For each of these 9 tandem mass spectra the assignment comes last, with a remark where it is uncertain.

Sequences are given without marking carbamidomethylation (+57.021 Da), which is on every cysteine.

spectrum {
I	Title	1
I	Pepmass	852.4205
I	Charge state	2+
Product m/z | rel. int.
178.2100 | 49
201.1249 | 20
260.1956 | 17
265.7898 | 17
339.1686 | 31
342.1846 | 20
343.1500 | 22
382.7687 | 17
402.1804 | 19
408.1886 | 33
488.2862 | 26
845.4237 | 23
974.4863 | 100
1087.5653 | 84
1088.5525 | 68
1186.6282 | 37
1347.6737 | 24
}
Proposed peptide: EVQCVLEEEVNNLK selected as M+1
Probability correct: 90%
Matched intensity: 56%
Fragment ions: {"201.1249": "a2", "260.1956": "y2", "339.1686": "b3-18", "488.2862": "y4", "845.4237": "y7", "974.4863": "y8", "1087.5653": "y9", "1186.6282": "y10"}

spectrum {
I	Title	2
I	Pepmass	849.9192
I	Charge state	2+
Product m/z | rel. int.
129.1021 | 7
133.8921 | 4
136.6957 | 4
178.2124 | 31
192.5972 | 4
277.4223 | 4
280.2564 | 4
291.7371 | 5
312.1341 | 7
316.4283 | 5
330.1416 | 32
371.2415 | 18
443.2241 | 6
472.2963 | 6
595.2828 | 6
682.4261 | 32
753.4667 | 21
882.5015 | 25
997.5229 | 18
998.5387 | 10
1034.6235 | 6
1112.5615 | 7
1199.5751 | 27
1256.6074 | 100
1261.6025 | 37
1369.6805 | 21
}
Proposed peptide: NSQIGSDN[Deamidated]EAPITPVR
Probability correct: 99%
Matched intensity: 72%
Fragment ions: {"312.1341": "b3-18", "330.1416": "b3", "371.2415": "y3", "443.2241": "b4", "472.2963": "y4", "682.4261": "y6", "753.4667": "y7", "882.5015": "y8", "997.5229": "y9", "1112.5615": "y10", "1199.5751": "y11", "1256.6074": "y12", "1369.6805": "y13"}

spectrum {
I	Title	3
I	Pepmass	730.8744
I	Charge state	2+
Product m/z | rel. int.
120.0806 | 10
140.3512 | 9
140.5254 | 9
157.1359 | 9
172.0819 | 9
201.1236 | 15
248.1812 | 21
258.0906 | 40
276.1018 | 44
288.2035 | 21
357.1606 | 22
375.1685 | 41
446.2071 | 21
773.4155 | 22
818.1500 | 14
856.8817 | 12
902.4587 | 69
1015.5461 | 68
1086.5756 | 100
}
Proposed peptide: [Carbamyl]-MTVALEELQDLR
Probability correct: 90%
Matched intensity: 83%
Fragment ions: {"201.1236": "internal-TV", "258.0906": "b2-18", "276.1018": "b2", "288.2035": "y2", "357.1606": "b3-18", "375.1685": "b3", "446.2071": "b4", "773.4155": "y6", "902.4587": "y7", "1015.5461": "y8", "1086.5756": "y9"}

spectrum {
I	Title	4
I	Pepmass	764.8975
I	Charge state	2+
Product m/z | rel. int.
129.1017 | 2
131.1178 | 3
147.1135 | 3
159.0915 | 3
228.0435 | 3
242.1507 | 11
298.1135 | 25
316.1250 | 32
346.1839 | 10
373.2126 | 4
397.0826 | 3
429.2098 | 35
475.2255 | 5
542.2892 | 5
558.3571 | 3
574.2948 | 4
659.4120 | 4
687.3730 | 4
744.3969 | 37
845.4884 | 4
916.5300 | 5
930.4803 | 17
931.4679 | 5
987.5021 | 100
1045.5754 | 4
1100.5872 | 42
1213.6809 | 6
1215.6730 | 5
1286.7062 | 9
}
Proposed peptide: [Carbamyl]-GSQLLGWGLVEGGGR
Probability correct: 80%
Next best: none of these (confidence 20%)
Fragment ions: {"159.0915": "immonium W", "242.1507": "internal-QL", "298.1135": "b3-18", "316.1250": "b3", "346.1839": "y4", "429.2098": "b4", "475.2255": "y5", "542.2892": "b5", "574.2948": "y6", "687.3730": "y7", "744.3969": "y8", "930.4803": "y9", "987.5021": "y10", "1100.5872": "y11", "1213.6809": "y12"}

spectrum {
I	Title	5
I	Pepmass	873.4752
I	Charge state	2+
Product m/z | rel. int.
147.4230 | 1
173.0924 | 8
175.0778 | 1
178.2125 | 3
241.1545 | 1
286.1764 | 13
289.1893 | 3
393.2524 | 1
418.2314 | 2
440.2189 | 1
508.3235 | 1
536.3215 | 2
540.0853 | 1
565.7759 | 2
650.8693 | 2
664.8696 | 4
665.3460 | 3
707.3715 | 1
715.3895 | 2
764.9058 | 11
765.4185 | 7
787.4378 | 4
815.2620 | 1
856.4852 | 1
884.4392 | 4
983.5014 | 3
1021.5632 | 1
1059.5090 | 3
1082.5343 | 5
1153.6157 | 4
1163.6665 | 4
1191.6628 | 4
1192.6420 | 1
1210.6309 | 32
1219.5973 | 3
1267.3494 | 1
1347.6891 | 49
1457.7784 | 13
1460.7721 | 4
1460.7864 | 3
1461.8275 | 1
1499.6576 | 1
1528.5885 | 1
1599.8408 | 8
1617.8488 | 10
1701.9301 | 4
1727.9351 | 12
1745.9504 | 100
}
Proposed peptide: none found

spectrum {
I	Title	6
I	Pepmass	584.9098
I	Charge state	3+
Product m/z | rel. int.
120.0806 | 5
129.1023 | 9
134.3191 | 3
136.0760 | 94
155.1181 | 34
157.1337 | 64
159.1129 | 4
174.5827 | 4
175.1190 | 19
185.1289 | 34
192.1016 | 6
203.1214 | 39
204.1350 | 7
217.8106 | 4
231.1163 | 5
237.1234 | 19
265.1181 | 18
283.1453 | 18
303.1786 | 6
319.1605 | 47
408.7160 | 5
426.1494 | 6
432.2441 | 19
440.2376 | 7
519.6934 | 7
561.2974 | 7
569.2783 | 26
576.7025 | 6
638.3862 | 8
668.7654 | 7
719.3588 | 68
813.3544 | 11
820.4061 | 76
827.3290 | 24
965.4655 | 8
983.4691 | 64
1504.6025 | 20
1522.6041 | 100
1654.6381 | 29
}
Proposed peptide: VMSVAIDADEDEHQR with a calcium ion in place of two protons (+37.947 Da); the site is not settled
Probability correct: 90%
Fragment ions: {"175.1190": "y1", "203.1214": "a2", "231.1163": "b2", "303.1786": "y2", "440.2376": "y3", "569.2783": "y4", "576.7025": "y9^2", "668.7654": "y11^2", "813.3544": "y6", "827.3290": "y14^2", "1504.6025": "y13-18", "1522.6041": "y13"}

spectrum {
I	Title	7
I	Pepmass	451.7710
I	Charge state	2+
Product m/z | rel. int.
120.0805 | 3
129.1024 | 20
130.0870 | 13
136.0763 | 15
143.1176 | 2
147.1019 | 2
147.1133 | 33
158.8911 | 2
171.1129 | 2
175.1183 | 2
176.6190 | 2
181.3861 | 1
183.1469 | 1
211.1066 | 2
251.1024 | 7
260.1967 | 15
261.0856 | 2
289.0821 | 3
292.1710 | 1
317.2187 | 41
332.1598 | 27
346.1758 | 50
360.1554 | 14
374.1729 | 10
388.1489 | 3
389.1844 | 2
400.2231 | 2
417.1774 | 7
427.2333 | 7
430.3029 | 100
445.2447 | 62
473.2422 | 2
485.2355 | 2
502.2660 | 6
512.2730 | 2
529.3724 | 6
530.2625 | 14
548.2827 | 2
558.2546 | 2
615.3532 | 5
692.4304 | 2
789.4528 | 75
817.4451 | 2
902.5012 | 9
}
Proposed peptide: LD[Dehydrated]YVLGLK
Probability correct: 90%
Matched intensity: 80%
Fragment ions: {"129.1024": "y1-18", "130.0870": "y1-17", "136.0763": "immonium Y", "143.1176": "internal-LG-28", "147.1133": "y1", "171.1129": "internal-LG", "211.1066": "b2", "260.1967": "y2", "261.0856": "internal-D[Dehydrated]Y", "317.2187": "y3", "346.1758": "a3", "360.1554": "internal-D[Dehydrated]YV", "374.1729": "b3", "430.3029": "y4", "445.2447": "a4", "473.2422": "b4", "529.3724": "y5", "692.4304": "y6", "789.4528": "y7"}

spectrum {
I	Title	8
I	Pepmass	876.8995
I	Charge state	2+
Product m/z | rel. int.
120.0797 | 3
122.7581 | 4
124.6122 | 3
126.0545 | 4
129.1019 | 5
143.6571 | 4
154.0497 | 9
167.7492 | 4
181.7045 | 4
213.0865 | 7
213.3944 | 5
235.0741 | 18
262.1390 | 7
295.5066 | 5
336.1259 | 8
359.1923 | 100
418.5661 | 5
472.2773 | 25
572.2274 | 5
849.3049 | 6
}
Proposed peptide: SM[Oxidation]TWDCASQVVIPDK
Probability correct: 90%
Matched intensity: 74%
Fragment ions: {"129.1019": "y1-18", "213.0865": "internal-PD", "235.0741": "b2", "262.1390": "y2", "336.1259": "b3", "359.1923": "y3", "472.2773": "y4"}

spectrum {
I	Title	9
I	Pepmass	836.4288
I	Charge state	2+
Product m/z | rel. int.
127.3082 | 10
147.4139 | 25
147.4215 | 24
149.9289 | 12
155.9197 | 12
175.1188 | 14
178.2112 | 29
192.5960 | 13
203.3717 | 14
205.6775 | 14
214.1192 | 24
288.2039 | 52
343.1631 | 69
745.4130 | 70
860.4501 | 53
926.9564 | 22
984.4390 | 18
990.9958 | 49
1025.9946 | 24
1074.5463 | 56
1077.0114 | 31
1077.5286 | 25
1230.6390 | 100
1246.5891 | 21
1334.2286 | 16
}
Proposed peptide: VNEVGVDVN[Deamidated]EAVLTGR
Probability correct: 90%
Matched intensity: 49%
Fragment ions: {"175.1188": "y1", "214.1192": "b2", "343.1631": "b3", "745.4130": "y7", "860.4501": "y8", "1074.5463": "y10", "1230.6390": "y12"}

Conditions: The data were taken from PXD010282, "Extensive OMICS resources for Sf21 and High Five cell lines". Organisms in this study: Spodoptera frugiperda and Trichoplusia ni. The proteins were cleaved with trypsin. Processing: isotope clusters collapsed and converted to charge 1; other peaks left as measured.